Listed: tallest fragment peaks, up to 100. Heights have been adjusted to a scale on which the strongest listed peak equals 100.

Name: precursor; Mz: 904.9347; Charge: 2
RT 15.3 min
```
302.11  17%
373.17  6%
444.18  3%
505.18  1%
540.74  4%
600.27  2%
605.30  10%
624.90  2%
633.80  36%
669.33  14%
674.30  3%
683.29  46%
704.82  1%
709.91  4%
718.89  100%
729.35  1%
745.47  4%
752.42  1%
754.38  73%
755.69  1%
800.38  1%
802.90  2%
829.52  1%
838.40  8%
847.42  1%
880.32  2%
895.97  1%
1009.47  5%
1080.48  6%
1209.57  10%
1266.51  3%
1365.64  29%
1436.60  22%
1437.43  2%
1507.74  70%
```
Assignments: y3+ = 302.11, y4+ = 373.17, y5+ = 444.18, y7+ = 600.27, y8+ = 729.35, y9+ = 800.38, b4+ = 752.42, b5+ = 880.32, b6+ = 1009.47, b7+ = 1080.48, b7++ = 540.74, b8+ = 1209.57, b9+ = 1266.51, b9++ = 633.80, b10+ = 1365.64, b10++ = 683.29, b11+ = 1436.60, b11++ = 718.89, b12+ = 1507.74, b12++ = 754.38, b13++ = 802.90, b14++ = 838.40, b3-H2O+ = 605.30, b9-H2O++ = 624.90, b10-H2O++ = 674.30, b11-H2O++ = 709.91, b12-H2O++ = 745.47, b11+ iso1 = 1437.43
Assignment: [TMT6plex]-HQQEQEAEGVAAPAD
Probability correct: 0.99
Lower-ranked matches: none
Mods: a TMT 6/10/11-plex tag on the N-terminus
Molecular formula: C72[13C]4H118N21[15N]O29
Explained intensity: 96%
Cleavages seen: 11 of 14
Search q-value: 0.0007
Source protein: Bcl-2 homologous antagonist/killer (BAK1, Q16611)
Neutral mass: 1807.855 Da
Termini: one end was not made by the enzyme
Order taken from the database: H1-E4

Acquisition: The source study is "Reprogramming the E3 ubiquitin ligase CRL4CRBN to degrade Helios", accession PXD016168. Taxonomy: Homo sapiens. Sample details: run type: fraction series; strain: Jurkat; material: cells; health: T-cell acute lymphoblastic leukemia cell line; time: 4 hours; tmt channels: vehicle (DMSO) x3, ALV1 1 µM, ALV2 1 µM; fraction: 5. Cleaved with trypsin. MS2 spectra: CID, acquired on Orbitrap Fusion Lumos. Fragment masses are of low resolution, good to about 0.5 m/z.